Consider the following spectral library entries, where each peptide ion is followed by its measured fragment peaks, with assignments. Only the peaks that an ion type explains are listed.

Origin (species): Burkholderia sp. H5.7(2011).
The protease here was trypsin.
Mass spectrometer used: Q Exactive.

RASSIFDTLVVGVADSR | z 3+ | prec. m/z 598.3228
171.149   4 = internal VV-CO,
175.119   5 = y1,
199.144   4 = internal VV,
215.140   6 = internal TL,
262.150   64 = y2,
263.101   5 = internal FD,
377.177   13 = y3,
430.717   15 = b8-H2O 2+,
439.721   16 = b8 2+,
448.214   17 = y4,
487.258   6 = b9-H2O 2+,
496.264   5 = b9 2+,
515.291   22 = b5,
547.283   16 = y5,
604.303   100 = y6,
662.357   6 = b6,
703.372   70 = y7,
777.387   29 = b7,
802.438   37 = y8,
860.421   31 = b8-H2O,
878.436   51 = b8,
963.519   13 = a9,
991.515   49 = b9,
1090.579   26 = b10
Confidence in the match: near certain

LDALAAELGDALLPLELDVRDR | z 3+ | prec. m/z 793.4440
175.119   25 = y1,
185.129   14 = internal AL,
201.124   10 = a2,
211.144   3 = internal LP,
229.118   43 = b2,
244.092   5 = internal GDA,
256.165   10 = internal ALA,
300.156   91 = b3,
357.177   11 = internal LGDA,
371.192   24 = internal DALA,
385.248   3 = a4,
413.243   5 = b4,
484.279   3 = b5,
527.305   5 = y4-H2O,
545.315   16 = y4,
556.808   12 = y9 2+,
705.412   40 = y12 2+,
705.911   46 = y12 2+ M+1,
791.435   50 = y14 2+,
847.982   30 = y15 2+,
848.481   47 = y15 2+ M+1,
903.488   6 = y16-H2O 2+,
903.988   12 = y16-NH3 2+,
912.492   21 = y16 2+,
948.021   38 = y17 2+,
983.542   61 = y18 2+,
984.037   100 = y18 2+ M+1,
1095.578   11 = y9-NH3,
1112.590   17 = y9
Confidence in the match: very likely

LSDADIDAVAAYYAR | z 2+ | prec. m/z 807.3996
136.076   11 = imm(Y),
143.082   6 = internal AA,
159.077   5 = internal DA-CO,
171.113   3 = internal AV,
173.129   10 = a2,
175.119   12 = y1,
183.113   7 = b2-H2O,
187.072   7 = internal DA,
201.124   17 = b2,
203.067   7 = internal SD,
229.118   4 = internal DI,
242.150   5 = internal AVA,
246.156   8 = y2,
274.104   9 = internal SDA,
286.139   3 = internal DAV,
298.140   14 = b3-H2O,
300.156   8 = internal ADI,
302.098   17 = internal DAD,
316.151   25 = b3,
359.195   5 = a4,
387.190   9 = b4,
389.132   24 = internal SDAD,
392.195   6 = y3-NH3,
409.220   9 = y3,
415.182   9 = internal DADI,
474.221   7 = a5,
484.204   11 = b5-H2O,
502.214   28 = b5,
572.286   14 = y4,
615.300   5 = b6,
643.321   21 = y5,
714.358   62 = y6,
813.427   31 = y7,
884.464   47 = y8,
999.491   100 = y9,
1112.575   33 = y10,
1227.603   31 = y11,
1298.640   14 = y12,
1413.676   9 = y13,
1500.687   7 = y14
Confidence in the match: near certain

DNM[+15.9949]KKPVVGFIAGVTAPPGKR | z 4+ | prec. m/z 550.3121
157.134   7 = internal IA-CO,
169.097   5 = internal AP,
169.134   7 = internal PV-CO,
173.129   5 = internal VT-CO,
175.119   18 = y1,
183.113   4 = internal VT-H2O,
185.129   6 = internal IA,
197.130   6 = internal PV,
201.123   4 = internal VT,
228.134   4 = internal AGV,
229.149   6 = y4 2+,
230.077   6 = b2,
242.150   5 = internal IAG,
277.674   62 = y5 2+,
318.181   6 = internal GFI,
343.209   6 = y3-NH3,
377.113   6 = b3,
440.261   4 = y4-NH3,
457.290   51 = y4,
537.316   6 = y5-NH3,
554.342   100 = y5,
566.795   9 = b10 2+,
623.338   10 = b11 2+,
625.379   24 = y6,
658.855   5 = b12 2+,
687.369   16 = b13 2+,
726.428   32 = y7,
778.426   8 = b15-H2O 2+,
882.523   8 = y9,
953.544   5 = y10
Confidence in the match: near certain

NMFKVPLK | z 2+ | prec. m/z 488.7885
70.066   45 = imm(P),
72.082   49 = imm(V),
84.081   39 = imm(K-NH3),
86.097   62 = imm(L/I),
87.056   15 = a1,
104.053   22 = imm(M),
120.081   33 = imm(F),
129.103   50 = y1-H2O,
130.087   30 = y1-NH3,
147.113   52 = y1,
183.149   9 = internal PL-CO,
211.144   12 = internal PL,
218.096   57 = a2,
246.091   31 = b2,
260.197   11 = y2,
276.171   9 = internal FK,
339.238   7 = y3-H2O,
357.250   100 = y3,
375.237   8 = internal FKV,
393.159   15 = b3,
431.765   12 = y7 2+,
456.319   24 = y4,
480.276   8 = prec-NH3 2+,
584.414   18 = y5,
602.309   5 = b5-H2O,
603.299   6 = b5-NH3,
620.323   15 = b5,
862.529   5 = y7
Confidence in the match: near certain